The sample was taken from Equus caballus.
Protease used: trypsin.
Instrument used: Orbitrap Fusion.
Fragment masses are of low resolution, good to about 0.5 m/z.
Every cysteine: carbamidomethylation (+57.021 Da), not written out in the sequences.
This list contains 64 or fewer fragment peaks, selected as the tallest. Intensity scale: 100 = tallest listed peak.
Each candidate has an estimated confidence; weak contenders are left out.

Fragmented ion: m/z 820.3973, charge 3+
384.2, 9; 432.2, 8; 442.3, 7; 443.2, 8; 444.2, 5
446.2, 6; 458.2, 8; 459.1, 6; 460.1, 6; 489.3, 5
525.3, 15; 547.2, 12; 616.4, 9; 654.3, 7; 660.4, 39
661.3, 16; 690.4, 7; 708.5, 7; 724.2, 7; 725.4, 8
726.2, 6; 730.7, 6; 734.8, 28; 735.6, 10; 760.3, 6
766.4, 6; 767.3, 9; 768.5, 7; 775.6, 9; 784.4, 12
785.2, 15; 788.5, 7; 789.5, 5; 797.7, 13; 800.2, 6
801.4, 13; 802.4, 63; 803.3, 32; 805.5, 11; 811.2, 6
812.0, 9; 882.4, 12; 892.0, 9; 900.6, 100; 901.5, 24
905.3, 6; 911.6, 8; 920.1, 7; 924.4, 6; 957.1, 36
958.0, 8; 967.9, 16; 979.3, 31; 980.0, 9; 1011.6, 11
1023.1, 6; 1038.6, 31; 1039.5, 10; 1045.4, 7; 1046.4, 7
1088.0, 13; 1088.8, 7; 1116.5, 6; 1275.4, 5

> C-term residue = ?
Lysine, K.

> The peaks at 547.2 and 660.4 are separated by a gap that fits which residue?
The peaks are 113.2 apart, matching leucine or isoleucine (L/I) with residue mass 113.1.

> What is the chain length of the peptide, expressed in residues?
The peptide is 21 residues long.

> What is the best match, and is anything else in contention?
* GVQVYLPGEGEVWYDIESYQK: 99%

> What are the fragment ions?
384.2 is b4 | 525.3 is y4 | 547.2 is b5 | 616.4 is y9^2+ | 654.3 is y5 | 660.4 is b6 | 661.3 is b6 13C | 767.3 is y6 | 882.4 is y7 | 900.6 is y15^2+ | 957.1 is y16^2+ | 967.9 is b17^2+ | 1011.6 is b18^2+ | 1038.6 is y17^2+ | 1045.4 is y8 | 1088.0 is y18^2+

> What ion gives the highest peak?
Assignment for m/z 900.6: y15^2+, i.e. the last 15 residues (PGEGEVWYDIESYQK), charge 2+.

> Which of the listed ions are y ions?
y4, y5, y6, y7, y8, y9, y15, y16, y17 and y18.

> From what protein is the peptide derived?
Neutral alpha-glucosidase AB (GANAB, F7C4H8), residues 786 to 806.